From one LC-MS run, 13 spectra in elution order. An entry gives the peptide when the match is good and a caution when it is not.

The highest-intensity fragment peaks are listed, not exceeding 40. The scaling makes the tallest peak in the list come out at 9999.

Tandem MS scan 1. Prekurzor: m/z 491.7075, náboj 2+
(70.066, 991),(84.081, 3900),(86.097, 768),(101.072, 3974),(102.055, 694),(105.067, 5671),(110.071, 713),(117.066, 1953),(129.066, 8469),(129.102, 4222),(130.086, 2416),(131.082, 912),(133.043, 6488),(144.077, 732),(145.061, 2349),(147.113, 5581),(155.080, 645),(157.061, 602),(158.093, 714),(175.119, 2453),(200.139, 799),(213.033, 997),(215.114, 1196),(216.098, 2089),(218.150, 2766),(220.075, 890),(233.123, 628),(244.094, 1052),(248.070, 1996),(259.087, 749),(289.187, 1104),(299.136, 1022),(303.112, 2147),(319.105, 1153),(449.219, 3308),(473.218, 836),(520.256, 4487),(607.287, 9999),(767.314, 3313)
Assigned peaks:
147.113  y1
218.150  y2
289.187  y3
449.219  y4
520.256  y5
607.287  y6
767.314  y7
129.066  b2
216.098  b3
129.102  y1-18
130.086  y1-17
200.139  y2-18
101.072  a2
117.066  internal GS-28
145.061  internal GS
220.075  internal SC(cam)-28
248.070  internal SC(cam)
303.112  internal AC(cam)A
319.105  internal C(cam)SA
84.081  K-17 immonium
133.043  C(cam) immonium
Assignment: AGSC(cam)SAC(cam)AAK
Match confidence: almost certain, 99%
Formula: C36H63N13O15S2
From protein: Ferredoxin (LOC100807723, K7LVE8)

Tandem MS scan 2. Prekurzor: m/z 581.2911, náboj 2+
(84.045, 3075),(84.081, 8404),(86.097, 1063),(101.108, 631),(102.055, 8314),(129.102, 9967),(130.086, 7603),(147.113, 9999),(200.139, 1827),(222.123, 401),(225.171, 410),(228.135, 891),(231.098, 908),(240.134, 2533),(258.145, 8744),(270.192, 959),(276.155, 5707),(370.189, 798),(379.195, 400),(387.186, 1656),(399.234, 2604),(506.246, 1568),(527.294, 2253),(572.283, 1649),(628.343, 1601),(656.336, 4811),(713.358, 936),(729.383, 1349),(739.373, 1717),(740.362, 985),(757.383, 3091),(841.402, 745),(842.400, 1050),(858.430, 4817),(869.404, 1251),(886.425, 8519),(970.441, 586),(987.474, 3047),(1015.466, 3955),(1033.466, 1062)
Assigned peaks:
147.113  y1
276.155  y2
506.246  y4
270.192  b2
399.234  b3
527.294  b4
656.336  b5
757.383  b6
379.195  b6^2
886.425  b7
1015.466  b8
129.102  y1-18
130.086  y1-17
258.145  y2-18
387.186  y3-18
739.373  b6-18
740.362  b6-17
370.189  b6-18^2
869.404  b7-17
628.343  a5
858.430  a7
987.474  a8
572.283  parent-18^2
231.098  internal ET
84.045  E-18 immonium
84.081  K-17 immonium
86.097  L/I immonium
101.108  K immonium
102.055  E immonium
Assignment: RLEQETEEK
Match confidence: almost certain, 99%
Formula: C47H80N14O20

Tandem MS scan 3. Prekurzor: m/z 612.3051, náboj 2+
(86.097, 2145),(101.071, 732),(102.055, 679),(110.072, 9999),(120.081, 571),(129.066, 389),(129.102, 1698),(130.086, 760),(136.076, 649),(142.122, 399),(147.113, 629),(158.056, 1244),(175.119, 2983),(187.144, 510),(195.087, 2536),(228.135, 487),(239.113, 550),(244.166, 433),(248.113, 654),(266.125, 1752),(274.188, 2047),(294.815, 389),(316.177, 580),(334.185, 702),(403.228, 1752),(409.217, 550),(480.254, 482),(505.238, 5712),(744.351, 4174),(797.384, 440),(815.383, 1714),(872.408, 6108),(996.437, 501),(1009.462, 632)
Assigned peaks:
175.119  y1
274.188  y2
403.228  y3
744.351  y6
815.383  y7
872.408  y8
1009.462  y9
505.238  y9^2
409.217  b4
480.254  b5
797.384  y7-18
334.185  b3-18
187.144  a2
101.071  internal GA-28
129.066  internal GA
195.087  internal HG
239.113  internal TH
266.125  internal HGA
86.097  L/I immonium
102.055  E immonium
110.072  H immonium
Assignment: LTHGAPEDEVR
Match confidence: almost certain, 99%
Formula: C51H82N16O19

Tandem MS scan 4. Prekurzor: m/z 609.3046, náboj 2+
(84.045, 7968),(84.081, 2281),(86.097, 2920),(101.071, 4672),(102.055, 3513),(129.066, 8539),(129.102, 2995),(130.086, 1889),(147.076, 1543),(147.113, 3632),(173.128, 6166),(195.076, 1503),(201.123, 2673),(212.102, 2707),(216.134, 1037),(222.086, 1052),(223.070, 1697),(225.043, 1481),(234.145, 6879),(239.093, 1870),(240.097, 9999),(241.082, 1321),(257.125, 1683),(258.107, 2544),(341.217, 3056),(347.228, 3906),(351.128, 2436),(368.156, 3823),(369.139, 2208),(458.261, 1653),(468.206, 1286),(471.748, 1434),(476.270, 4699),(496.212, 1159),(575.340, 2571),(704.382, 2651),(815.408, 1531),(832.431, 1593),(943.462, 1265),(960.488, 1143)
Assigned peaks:
147.113  y1
234.145  y2
347.228  y3
476.270  y4
575.340  y5
704.382  y6
832.431  y7
960.488  y8
258.107  b2
129.102  y1-18
130.086  y1-17
216.134  y2-18
458.261  y4-18
815.408  y7-17
943.462  y8-17
471.748  y8-18^2
240.097  b2-18
241.082  b2-17
368.156  b3-18
369.139  b3-17
496.212  b4-18
102.055  a1
173.128  internal LS-28
201.123  internal LS
257.125  internal QQ
84.045  E-18 immonium
84.081  K-17 immonium
86.097  L/I immonium
101.071  Q immonium
Assignment: EQQQEVELSK
Match confidence: almost certain, 99%
Formula: C50H84N14O21

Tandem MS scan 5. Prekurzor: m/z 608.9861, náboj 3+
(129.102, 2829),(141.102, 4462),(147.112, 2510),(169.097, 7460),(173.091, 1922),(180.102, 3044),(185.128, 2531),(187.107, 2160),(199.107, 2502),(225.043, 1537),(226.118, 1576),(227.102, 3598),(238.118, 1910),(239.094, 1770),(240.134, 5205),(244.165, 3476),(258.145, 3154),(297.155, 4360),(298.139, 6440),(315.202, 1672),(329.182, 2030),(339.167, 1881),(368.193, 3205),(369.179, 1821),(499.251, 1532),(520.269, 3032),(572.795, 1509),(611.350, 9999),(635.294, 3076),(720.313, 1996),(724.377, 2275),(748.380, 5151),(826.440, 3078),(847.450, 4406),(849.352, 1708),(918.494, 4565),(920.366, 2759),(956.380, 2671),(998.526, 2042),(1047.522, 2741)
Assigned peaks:
147.112  y1
244.165  y2
315.202  y3
611.350  y6
826.440  y8
998.526  y10
187.107  b2
258.145  b3
329.182  b4
129.102  y1-18
169.097  b2-18
240.134  b3-18
297.155  internal QPA
368.193  internal PAQA
499.251  internal PSATAA
Assignment: VSAAPSATAATASQPAQAPK
Match confidence: highly likely, 90%
Formula: C77H129N23O28
From protein: Ribosomal protein L19 (LOC100527501, C6T4I7)

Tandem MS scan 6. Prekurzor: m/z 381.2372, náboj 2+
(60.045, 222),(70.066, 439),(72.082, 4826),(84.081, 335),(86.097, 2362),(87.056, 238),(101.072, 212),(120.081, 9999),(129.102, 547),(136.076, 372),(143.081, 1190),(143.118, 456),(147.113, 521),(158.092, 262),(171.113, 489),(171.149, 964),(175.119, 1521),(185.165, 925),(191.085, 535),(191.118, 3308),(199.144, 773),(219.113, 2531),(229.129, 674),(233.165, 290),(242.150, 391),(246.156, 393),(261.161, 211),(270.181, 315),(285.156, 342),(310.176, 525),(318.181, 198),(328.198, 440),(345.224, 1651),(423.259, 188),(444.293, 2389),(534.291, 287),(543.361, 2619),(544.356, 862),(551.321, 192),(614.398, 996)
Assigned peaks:
175.119  y1
246.156  y2
345.224  y3
444.293  y4
543.361  y5
614.398  y6
219.113  b2
318.181  b3
158.092  y1-17
229.129  y2-17
328.198  y3-17
191.118  a2
143.118  internal AV-28
171.113  internal AV
171.149  internal VV-28
199.144  internal VV
270.181  internal AVV
72.082  V immonium
120.081  F immonium
Assignment: FAVVVAR
Match confidence: almost certain, 99%
Formula: C36H60N10O8

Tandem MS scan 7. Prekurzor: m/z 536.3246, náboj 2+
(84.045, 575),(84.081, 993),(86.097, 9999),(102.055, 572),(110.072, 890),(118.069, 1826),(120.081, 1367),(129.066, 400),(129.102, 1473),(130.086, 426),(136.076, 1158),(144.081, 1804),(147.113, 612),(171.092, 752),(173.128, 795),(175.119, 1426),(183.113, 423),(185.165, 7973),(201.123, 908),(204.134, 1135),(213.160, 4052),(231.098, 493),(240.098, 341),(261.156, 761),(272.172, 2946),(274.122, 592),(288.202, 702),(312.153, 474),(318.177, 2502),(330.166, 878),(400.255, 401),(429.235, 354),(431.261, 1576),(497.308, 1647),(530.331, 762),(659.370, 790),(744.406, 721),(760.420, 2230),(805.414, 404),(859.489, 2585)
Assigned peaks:
147.113  y1
204.134  y2
261.156  y3
318.177  y4
431.261  y5
530.331  y6
659.370  y7
760.420  y8
859.489  y9
213.160  b2
129.102  y1-18
130.086  y1-17
185.165  a2
173.128  internal VT-28
183.113  internal VT-18
201.123  internal VT
231.098  internal TE
312.153  internal VTE-18
330.166  internal VTE
429.235  internal VTEV
84.045  E-18 immonium
84.081  K-17 immonium
86.097  L/I immonium
102.055  E immonium
Assignment: VIVTEVLGGGK
Match confidence: almost certain, 99%
Formula: C48H86N12O15

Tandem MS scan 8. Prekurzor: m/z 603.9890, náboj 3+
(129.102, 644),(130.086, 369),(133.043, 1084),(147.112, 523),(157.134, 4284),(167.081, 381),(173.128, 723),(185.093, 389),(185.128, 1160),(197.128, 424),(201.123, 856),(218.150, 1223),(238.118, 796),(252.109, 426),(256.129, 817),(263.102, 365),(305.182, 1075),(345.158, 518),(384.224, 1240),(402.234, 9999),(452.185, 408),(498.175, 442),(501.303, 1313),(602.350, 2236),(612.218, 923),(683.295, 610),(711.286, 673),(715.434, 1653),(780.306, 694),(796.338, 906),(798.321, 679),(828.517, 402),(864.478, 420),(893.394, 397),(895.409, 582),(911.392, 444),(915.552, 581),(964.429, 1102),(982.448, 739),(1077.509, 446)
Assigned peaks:
147.112  y1
218.150  y2
305.182  y3
402.234  y4
501.303  y5
602.350  y6
715.434  y7
828.517  y8
915.552  y9
185.128  b2
345.158  b3
796.338  b7
895.409  b8
982.448  b9
129.102  y1-18
130.086  y1-17
201.123  y2-17
384.224  y4-18
964.429  b9-18
1077.509  b10-18
157.134  a2
167.081  internal PS-18
185.093  internal PS
197.128  internal VP
238.118  internal PSA-18
252.109  internal HN
256.129  internal PSA
498.175  internal C(cam)AEH
133.043  C(cam) immonium
Assignment: ALC(cam)AEHNVSLLTVPSAK
Match confidence: almost certain, 99%
Formula: C78H132N22O25S

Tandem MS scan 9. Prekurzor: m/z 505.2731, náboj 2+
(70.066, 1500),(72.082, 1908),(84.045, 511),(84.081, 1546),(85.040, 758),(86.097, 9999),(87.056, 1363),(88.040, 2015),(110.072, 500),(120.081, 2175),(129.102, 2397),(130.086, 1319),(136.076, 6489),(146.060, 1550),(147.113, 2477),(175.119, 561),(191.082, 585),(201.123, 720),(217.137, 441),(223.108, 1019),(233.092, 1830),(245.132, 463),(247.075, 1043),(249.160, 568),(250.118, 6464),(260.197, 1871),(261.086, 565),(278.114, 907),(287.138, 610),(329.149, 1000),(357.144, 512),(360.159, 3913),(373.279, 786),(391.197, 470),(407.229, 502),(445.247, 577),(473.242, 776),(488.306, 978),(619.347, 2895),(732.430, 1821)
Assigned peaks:
147.113  y1
260.197  y2
373.279  y3
488.306  y4
619.347  y5
732.430  y6
278.114  b2
391.197  b3
129.102  y1-18
130.086  y1-17
261.086  b2-17
87.056  a1
250.118  a2
217.137  internal IM-28
245.132  internal IM
247.075  internal MD
360.159  internal IMD
473.242  internal IMDI
84.081  K-17 immonium
86.097  L/I immonium
88.040  D immonium
136.076  Y immonium
Assignment: NYIMDILK
Match confidence: almost certain, 99%
Formula: C46H76N10O13S
From protein: Uncharacterized protein (LOC100784395, I1LU31)

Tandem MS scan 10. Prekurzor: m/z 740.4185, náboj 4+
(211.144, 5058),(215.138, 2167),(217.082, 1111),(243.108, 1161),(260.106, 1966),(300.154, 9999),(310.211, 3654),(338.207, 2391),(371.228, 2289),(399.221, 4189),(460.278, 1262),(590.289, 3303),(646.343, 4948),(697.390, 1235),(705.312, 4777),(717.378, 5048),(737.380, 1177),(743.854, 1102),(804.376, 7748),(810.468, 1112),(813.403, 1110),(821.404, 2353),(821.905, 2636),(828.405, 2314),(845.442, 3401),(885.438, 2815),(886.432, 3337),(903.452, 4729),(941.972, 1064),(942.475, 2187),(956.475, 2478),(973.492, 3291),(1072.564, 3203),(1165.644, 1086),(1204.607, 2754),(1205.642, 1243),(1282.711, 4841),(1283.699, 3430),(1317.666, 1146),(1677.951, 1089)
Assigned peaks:
460.278  y4
646.343  y6
717.378  y7
845.442  y8
973.492  y9
1072.564  y10
1282.711  y12
300.154  b3
399.221  b4
828.405  y8-17
956.475  y9-17
737.380  b8-17
371.228  a4
243.108  internal GNA
310.211  internal PIV
Assignment: VAEVIGNALKPGIETALPIVQQAGEEALK
Match confidence: highly likely, 90%
Formula: C132H224N34O42
From protein: Rhodanese domain-containing protein (LOC100806845, I1K180)

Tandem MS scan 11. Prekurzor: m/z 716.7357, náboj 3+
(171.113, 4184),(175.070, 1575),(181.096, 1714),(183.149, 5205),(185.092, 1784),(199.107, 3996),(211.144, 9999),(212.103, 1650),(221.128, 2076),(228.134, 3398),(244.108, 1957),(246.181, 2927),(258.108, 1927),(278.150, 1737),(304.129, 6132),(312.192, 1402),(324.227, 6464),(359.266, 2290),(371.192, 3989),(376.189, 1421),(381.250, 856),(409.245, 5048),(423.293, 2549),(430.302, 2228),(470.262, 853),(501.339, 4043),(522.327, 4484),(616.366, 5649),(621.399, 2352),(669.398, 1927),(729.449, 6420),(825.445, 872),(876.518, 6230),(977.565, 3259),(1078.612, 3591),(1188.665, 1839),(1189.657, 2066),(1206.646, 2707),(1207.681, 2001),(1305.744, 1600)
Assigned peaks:
246.181  y2
359.266  y3
430.302  y4
501.339  y5
616.366  y6
729.449  y7
876.518  y8
977.565  y9
1078.612  y10
1305.744  y12
175.070  b2
1188.665  y11-18
304.129  b3-18
825.445  b8-18
171.113  internal PT-28
181.096  internal PT-18
183.149  internal PL-28
199.107  internal PT
211.144  internal PL
228.134  internal VQ
258.108  internal DAA
312.192  internal TPL
324.227  internal PLI
371.192  internal LDAA
376.189  internal FLD
409.245  internal PTPL
423.293  internal PLIV
522.327  internal PTPLI
621.399  internal PTPLIV
Assignment: SSFPTPLIVQTTFLDAALVK
Match confidence: almost certain, 99%
Formula: C101H162N22O29
From protein: Germin-like protein (LOC100800387, I1MSB1)

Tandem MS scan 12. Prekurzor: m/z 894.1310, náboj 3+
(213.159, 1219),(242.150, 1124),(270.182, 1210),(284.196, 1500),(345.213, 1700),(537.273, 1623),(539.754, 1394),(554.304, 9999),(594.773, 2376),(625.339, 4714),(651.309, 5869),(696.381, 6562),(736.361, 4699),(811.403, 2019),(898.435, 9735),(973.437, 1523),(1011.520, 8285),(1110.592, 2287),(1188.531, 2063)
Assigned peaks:
554.304  y6
625.339  y7
696.381  y8
811.403  y9
898.435  y10
1011.520  y11
1110.592  y12
973.437  b9
1188.531  b11
594.773  b11^2
651.309  b12^2
736.361  b14^2
537.273  y6-17
213.159  internal LV
242.150  internal QL
270.182  internal VAV
284.196  internal LVA
Assignment: STDHLNSFASQLVAVVLSDAAPAGGPR
Match confidence: highly likely, 90%
Formula: C116H186N34O39
From protein: Serpin domain-containing protein (LOC100775287, I1JTG3)

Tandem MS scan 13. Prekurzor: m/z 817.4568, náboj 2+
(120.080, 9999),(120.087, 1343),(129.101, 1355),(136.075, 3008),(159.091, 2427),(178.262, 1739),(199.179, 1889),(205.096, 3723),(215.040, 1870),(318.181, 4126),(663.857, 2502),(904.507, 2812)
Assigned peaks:
904.507  y8
205.096  b2
318.181  b3
129.101  y1-18
120.080  F immonium
Assignment: FGLIDAIVSSEELLK
Match confidence: about even, 60%

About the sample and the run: The sample was taken from Glycine max. Conditions of this sample: material: leaf; setting: growth chamber, vermiculite; time: 28 days after planting. The digest was prepared with trypsin. The mass spectrometer used for acquisition was Q Exactive HF.